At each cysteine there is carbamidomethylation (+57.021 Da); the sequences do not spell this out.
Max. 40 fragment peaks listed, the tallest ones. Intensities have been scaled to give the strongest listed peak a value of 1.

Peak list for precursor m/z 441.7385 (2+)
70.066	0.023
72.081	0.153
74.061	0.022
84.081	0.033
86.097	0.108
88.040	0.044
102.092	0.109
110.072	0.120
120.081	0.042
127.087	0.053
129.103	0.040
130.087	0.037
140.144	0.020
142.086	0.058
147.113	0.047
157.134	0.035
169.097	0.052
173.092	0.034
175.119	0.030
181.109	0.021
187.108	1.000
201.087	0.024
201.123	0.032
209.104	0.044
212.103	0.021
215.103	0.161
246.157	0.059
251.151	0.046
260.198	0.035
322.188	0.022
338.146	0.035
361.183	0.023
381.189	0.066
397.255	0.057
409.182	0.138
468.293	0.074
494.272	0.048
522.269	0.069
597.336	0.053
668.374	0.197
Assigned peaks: imm(V) (72.081); imm(K-NH3) (84.081); imm(L/I) (86.097); a1 (88.040); imm(H) (110.072); y1-H2O (129.103); y1-NH3 (130.087); y1 (147.113); int(AE-CO) (173.092); int(AH-CO) (181.109); a2 (187.108); int(AE) (201.087); int(AH) (209.104); b2 (215.103); int(HL) (251.151); y2 (260.198); int(AHL) (322.188); int(EAH) (338.146); y3 (397.255); int(AEAH) (409.182); y4 (468.293); y5 (597.336); y6 (668.374)
Proposed sequence: DVAEAHLK
Conf.: 0.99
Mods: none | Chemical formula: C38H63N11O13 | Monoisotopic mass: 881.4607 Da | Precursor error: +2.0 ppm | Explained intensity: 77% | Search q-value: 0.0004 | Protein match: 3-dehydrosphinganine reductase (CELE_Y37E11AM.3, U4PBL3) | Protein positions: 257-264 | Species: Caenorhabditis elegans | Precursor neutral mass: 881.462 Da | Residues whose order the peaks leave open: D1-V2

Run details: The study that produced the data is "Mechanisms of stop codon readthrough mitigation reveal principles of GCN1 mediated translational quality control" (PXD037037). The study covers Caenorhabditis elegans and Homo sapiens. Peptides were produced with trypsin as the protease. The instrument in this experiment was Q Exactive HF; ions were fragmented by HCD.